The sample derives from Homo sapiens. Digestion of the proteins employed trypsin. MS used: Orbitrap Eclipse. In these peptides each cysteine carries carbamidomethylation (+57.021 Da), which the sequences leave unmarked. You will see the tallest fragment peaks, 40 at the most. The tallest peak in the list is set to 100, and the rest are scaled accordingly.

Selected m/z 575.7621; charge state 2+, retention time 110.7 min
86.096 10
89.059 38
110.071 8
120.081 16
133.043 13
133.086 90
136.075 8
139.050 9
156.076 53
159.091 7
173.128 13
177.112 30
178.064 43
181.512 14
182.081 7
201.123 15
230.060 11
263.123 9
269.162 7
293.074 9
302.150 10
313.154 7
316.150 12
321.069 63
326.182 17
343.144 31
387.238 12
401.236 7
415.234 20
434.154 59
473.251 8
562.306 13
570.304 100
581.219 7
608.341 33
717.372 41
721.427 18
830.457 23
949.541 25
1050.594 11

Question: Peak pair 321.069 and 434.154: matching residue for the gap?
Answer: The spacing of 113.085 matches leucine or isoleucine (L/I), whose residue mass is 113.084.

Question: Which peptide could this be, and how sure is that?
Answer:
#1 CCLFPFGLH: 99%

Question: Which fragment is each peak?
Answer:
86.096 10 imm L/I
89.059 38 none
110.071 8 imm H
120.081 16 imm F
133.043 13 a1
133.086 90 none
136.075 8 none
139.050 9 none
156.076 53 y1
159.091 7 none
173.128 13 none
177.112 30 none
178.064 43 none
181.512 14 none
182.081 7 none
201.123 15 none
230.060 11 none
263.123 9 none
269.162 7 y2
293.074 9 a2
302.150 10 int. PFG
313.154 7 none
316.150 12 none
321.069 63 b2
326.182 17 y3
343.144 31 none
387.238 12 none
401.236 7 none
415.234 20 int. PFGL
434.154 59 b3
473.251 8 y4
562.306 13 none
570.304 100 y5
581.219 7 b4
608.341 33 none
717.372 41 y6
721.427 18 none
830.457 23 y7
949.541 25 none
1050.594 11 none

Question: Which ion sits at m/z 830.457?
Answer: The peak at m/z 830.457 comes from y7, that is, the last 7 residues (LFPFGLH), charge 1+.

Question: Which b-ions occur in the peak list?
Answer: b2, b3 and b4.